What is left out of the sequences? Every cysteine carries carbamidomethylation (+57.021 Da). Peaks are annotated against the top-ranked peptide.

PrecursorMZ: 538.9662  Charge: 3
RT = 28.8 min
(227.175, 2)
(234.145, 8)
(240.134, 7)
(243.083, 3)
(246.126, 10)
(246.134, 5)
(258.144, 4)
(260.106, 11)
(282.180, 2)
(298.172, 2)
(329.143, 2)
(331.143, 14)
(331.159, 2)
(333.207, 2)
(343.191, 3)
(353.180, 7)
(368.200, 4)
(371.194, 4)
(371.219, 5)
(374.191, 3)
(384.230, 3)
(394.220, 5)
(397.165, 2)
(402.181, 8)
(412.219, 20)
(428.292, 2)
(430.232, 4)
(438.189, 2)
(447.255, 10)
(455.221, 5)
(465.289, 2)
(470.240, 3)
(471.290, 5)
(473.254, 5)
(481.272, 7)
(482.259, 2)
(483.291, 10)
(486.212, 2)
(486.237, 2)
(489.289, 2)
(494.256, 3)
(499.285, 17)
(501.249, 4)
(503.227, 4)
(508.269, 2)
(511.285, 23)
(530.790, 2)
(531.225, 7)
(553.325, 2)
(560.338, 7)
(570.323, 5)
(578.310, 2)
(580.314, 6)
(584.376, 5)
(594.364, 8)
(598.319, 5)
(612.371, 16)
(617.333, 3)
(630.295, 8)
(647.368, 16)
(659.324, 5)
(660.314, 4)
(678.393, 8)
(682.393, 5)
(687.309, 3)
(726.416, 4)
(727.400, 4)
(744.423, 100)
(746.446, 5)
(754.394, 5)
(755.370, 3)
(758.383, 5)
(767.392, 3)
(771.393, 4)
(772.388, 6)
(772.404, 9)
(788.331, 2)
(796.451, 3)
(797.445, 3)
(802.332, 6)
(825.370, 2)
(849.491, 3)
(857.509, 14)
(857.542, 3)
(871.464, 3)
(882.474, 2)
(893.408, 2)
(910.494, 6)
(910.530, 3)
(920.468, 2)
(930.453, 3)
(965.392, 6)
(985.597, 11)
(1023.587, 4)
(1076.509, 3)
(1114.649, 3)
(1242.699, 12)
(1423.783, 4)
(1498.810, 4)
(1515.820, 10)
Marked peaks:
  744.423 y7
  511.285 internal PSINV
  412.219 internal PSIN
  647.368 y6
  857.509 y8
  331.143 internal CLG
  1242.699 y12
  260.106 b2
  985.597 y9
  1515.820 y14
  447.255 y4
  678.393 y13++
  234.145 y2
  402.181 internal CLGA
  630.295 b6
  560.338 y5
  598.319 internal PSINVS
  473.254 a5
  758.383 b7
  430.232 y4-NH3
  371.194 internal LGAE
  501.249 b5
  727.400 y7-NH3
  726.416 y7-H2O
  1498.810 y14-NH3
  871.464 b8
  1114.649 y10
  333.207 y3
Candidate peptides:
1) VCLGAEKIPSINVSK: 99%
Modified residues: only the fixed ones
Chemical formula: C70H123N19O22S
Intensity explained: 51%
Bond coverage: 12 of 14
Order taken from the database: G4-A5, S14-K15

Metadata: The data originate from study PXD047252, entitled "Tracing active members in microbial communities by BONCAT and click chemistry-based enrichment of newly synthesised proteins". The study covers Saccharomyces cerevisiae and Escherichia coli str. K-12 substr. W3110. Recorded for this sample: extract: newly synthesised protein eluate (amino acid-blocked streptavidin beads). The protease used was trypsin. Spectra from Bruker Daltonics timsTOF series.